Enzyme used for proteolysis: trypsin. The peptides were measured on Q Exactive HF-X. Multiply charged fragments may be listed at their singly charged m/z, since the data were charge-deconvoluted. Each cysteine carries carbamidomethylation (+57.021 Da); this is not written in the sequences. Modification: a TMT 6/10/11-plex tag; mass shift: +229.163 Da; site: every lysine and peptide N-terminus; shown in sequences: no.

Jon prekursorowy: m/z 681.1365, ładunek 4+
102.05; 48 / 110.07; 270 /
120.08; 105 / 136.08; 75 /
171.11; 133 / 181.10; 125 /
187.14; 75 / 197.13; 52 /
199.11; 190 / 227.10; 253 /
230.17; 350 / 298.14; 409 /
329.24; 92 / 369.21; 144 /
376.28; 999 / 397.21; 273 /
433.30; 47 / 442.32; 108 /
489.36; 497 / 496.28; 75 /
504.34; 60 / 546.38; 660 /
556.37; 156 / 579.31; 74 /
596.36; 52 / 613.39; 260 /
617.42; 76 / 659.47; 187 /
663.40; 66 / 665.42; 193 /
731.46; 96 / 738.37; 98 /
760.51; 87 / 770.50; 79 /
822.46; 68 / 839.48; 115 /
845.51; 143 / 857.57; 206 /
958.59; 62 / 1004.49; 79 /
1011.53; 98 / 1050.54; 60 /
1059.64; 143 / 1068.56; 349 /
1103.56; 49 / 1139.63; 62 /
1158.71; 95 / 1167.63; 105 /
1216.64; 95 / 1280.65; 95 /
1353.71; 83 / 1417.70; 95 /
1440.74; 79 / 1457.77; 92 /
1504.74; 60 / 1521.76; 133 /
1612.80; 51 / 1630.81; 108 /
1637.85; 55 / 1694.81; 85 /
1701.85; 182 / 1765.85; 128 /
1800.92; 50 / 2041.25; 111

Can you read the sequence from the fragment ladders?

The uncharged mass of the precursor at m/z 681.1365 (4+) is 2720.517 Da.

We read the y series from the C-terminus, starting from water plus a proton (19.018):
y1 376.28: +357.26 = K(+229.16)
y2 489.36: +113.08 = L/I
y3 617.42: +128.06 = Q
y4 731.46: +114.04 = N
y5 845.51: +114.05 = N
y6 958.59: +113.08 = L/I
y7 1059.64: +101.05 = T
y8 1158.71: +99.07 = V
Taking the last y ion from MH+ leaves 1562.81 = a stretch that the mass alone does not identify

b ladder, starting at 1.007 for a proton, read from the N-terminus:
b1 329.24: +328.23 = V with the terminal +229.16
b2 442.32: +113.08 = L/I
b3 556.37: +114.05 = N
b4 613.39: +57.02 = G
b6 839.48: +226.09 = tentatively E + P, order unknown
b8 1011.53: +172.05 = tentatively D + G, order unknown
b9 1068.56: +57.03 = G
b10 1167.63: +99.07 = V

The complement of y 1158.71 lies 396.19 from b 1167.63: a stretch that the mass alone does not identify

From these steps alone: VLNG{226.09}{172.05}GV{396.19}VTLNNQLK. Each L may be isoleucine.

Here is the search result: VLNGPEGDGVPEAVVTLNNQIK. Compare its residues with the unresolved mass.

- PE: calculated 226.095, observed 226.09
- GD: calculated 172.048, observed 172.05
- PEAV: calculated 396.201, observed 396.19
The whole peptide comes to 2720.511 Da, against 2720.517 measured.

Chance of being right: 0.99
Peak assignments: imm. E at 102.05, whole tag at 230.17, int(PEA) at 298.14, b1 at 329.24, y1 at 376.28, int(VPEA) at 397.21, b2 at 442.32, y2 at 489.36, int(PEAVV) at 496.28, b3 at 556.37, b4-NH3 at 596.36, b4 at 613.39, y3 at 617.42, y4 at 731.46, b6-NH3 at 822.46, b6 at 839.48, y5 at 845.51, y6 at 958.59, b8 at 1011.53, b9-H2O at 1050.54, y7 at 1059.64, b9 at 1068.56, a10 at 1139.63, y8 at 1158.71, b10 at 1167.63